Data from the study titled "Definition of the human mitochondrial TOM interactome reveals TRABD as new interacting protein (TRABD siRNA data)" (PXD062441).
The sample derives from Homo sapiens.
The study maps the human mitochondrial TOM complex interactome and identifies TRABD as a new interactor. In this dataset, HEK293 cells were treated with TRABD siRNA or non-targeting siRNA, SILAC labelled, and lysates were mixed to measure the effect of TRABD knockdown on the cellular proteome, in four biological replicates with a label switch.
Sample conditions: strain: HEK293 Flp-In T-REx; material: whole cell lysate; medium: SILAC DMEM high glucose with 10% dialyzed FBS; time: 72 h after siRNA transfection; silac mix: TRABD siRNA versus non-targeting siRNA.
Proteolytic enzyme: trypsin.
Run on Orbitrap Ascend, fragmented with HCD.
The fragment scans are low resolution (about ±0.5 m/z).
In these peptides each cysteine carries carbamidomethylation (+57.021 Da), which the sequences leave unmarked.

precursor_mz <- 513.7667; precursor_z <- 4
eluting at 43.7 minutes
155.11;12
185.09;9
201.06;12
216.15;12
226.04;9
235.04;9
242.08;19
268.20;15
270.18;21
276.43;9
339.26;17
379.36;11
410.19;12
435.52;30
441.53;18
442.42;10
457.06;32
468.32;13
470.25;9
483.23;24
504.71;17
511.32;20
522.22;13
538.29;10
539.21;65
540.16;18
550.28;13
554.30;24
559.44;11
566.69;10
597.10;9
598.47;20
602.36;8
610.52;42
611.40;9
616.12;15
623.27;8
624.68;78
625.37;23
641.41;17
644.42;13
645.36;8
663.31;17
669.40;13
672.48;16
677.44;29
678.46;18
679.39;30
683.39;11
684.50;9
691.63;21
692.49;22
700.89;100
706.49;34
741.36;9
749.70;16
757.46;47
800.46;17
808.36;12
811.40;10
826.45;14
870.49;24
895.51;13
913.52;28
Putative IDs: {"NR(+10)EELGFR(+10)PEYSASQLK(+8)": 0.99}
PTMs: a heavy SILAC label on R2, a heavy SILAC label on R8 and a heavy SILAC label on K17 | Elemental formula: C70[13C]18H138N16[15N]10O29 | Calculated monoisotopic mass: 2051.0430 Da | Mass error: -2.6 ppm | Explained intensity: 39% | Bonds covered: 10 of 16 | Protein match: Poly [ADP-ribose] polymerase 1 (PARP1, P09874) | Species: Homo sapiens
Explained peaks: 700.89 y12++, 624.68 b10++, 539.21 b4, 757.46 y13++, 706.49 b11++, 483.23 y4, 554.30 y5, 270.18 b4++, 540.16 b4 iso1, 641.41 y6, 672.48 y11++, 268.20 y2, 522.22 b4-NH3, 155.11 y1, 410.19 b3